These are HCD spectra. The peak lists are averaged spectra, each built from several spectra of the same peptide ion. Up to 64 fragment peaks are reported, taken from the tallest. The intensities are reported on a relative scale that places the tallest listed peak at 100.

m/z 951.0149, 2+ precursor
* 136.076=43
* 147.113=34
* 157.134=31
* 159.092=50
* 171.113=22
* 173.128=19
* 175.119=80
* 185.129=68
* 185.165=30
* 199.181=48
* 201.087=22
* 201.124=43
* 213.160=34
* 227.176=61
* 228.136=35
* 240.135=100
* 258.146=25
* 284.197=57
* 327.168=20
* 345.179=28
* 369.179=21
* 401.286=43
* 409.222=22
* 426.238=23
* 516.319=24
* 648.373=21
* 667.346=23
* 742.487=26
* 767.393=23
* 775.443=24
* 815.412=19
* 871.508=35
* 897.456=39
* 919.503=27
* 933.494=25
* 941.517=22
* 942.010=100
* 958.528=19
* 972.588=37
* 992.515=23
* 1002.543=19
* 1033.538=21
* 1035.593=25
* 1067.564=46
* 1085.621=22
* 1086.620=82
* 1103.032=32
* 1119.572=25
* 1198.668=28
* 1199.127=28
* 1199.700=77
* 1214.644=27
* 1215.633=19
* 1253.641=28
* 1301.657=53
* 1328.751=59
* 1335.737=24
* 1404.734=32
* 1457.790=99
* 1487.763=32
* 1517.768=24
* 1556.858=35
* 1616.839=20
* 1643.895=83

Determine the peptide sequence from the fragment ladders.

The neutral mass is 1900.015 Da for the 2+ precursor at m/z 951.0149.

y ladder, starting at 19.018 for water plus a proton, read from the C-terminus:
y1 175.119: +156.101 = R
y3 401.286: +226.167 = tentatively L/I + L/I
y4 516.319: +115.033 = tentatively D
y6 742.487: +226.168 = tentatively L/I + L/I
y8 972.588: +230.101 = a mass that would fit E + T, or M + V
y9 1086.620: +114.032 = N
y10 1199.700: +113.080 = L/I
y11 1328.751: +129.051 = E
y12 1457.790: +129.039 = E
y13 1556.858: +99.068 = V
y14 1643.895: +87.037 = S
The gap from the last y ion to the whole peptide (MH+) is 257.13, which corresponds to a mass that would fit A + W, or E + K

b series from the N-terminal end, starting value H+ (1.007):
b2 258.146: +257.139 = a mass that would fit E + K, or R + T
b3 345.179: +87.033 = S
b? 815.412: +470.233 = an open gap

These singly charged ions give only part of the sequence: [gap 257.139]SVEELN[gap 230.101][gap 226.168][gap 115.033][gap 226.167]R. L is written for L/I.

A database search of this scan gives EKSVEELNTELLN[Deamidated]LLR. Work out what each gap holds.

257.139 Da is EK, whose residues add up to 257.138.
230.101 Da is TE, whose residues add up to 230.090.
226.168 Da is LL, whose residues add up to 226.168.
115.033 Da is N[Deamidated], whose residues add up to 115.027.
226.167 Da is LL, whose residues add up to 226.168.
The peptide's calculated mass is 1900.015 Da.

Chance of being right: 0.99
Matched peaks: {"175.119": "y1", "401.286": "y3", "516.319": "y4", "742.487": "y6", "972.588": "y8", "1086.620": "y9", "1199.700": "y10", "1328.751": "y11", "1457.790": "y12", "1556.858": "y13", "1643.895": "y14", "258.146": "b2", "345.179": "b3", "815.412": "b7", "240.135": "b2-18", "327.168": "b3-18", "426.238": "b4-18", "942.010": "precursor-18(2+)", "199.181": "internal-LL-28", "227.176": "internal-LL", "228.136": "internal-LN"}